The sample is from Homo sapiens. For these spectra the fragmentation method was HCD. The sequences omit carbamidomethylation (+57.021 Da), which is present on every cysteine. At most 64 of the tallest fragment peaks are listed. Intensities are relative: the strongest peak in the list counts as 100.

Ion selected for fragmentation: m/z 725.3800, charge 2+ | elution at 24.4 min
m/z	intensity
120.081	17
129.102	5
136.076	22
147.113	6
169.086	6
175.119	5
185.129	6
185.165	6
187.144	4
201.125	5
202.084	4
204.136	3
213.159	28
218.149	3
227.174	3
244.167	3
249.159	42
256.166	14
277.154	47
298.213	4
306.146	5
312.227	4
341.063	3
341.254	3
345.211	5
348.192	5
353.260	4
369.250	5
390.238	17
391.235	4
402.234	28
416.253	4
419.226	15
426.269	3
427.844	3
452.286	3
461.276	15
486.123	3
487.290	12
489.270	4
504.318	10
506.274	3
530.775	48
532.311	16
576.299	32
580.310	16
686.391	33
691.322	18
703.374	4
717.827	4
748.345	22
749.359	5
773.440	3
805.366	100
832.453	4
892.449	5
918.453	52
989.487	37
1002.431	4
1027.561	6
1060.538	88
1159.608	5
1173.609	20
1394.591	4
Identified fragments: 147.113 y1, 218.149 y2, 402.234 y4, 489.270 y5, 576.299 y6, 691.322 y7, 748.345 y8, 805.366 y9, 918.453 y10, 989.487 y11, 1060.538 y12, 1173.609 y13, 277.154 b2, 390.238 b3, 461.276 b4, 532.311 b5, 129.102 y1-H2O, 201.125 y2-NH3, 249.159 a2, 504.318 a5, 185.129 LA internal, 227.174 LL internal, 256.166 LAA internal, 298.213 LLA internal, 369.250 LLAA internal, 136.076 imm. Y
Rank 1: YLLAALGGN[+0.9840]SSPSAK
Conf.: high, 99%
Calculated monoisotopic mass: 1448.7511 Da
Error: -3.9 ppm
Share of listed intensity explained: 68%
Cleavages seen: 12 of 14
Source protein: Large ribosomal subunit protein P2 (RPLP2, P05387)
Protein's organism: Homo sapiens
Measured neutral mass: 1448.745 Da
Stretches of unproven order: Y1-L2, P12-S13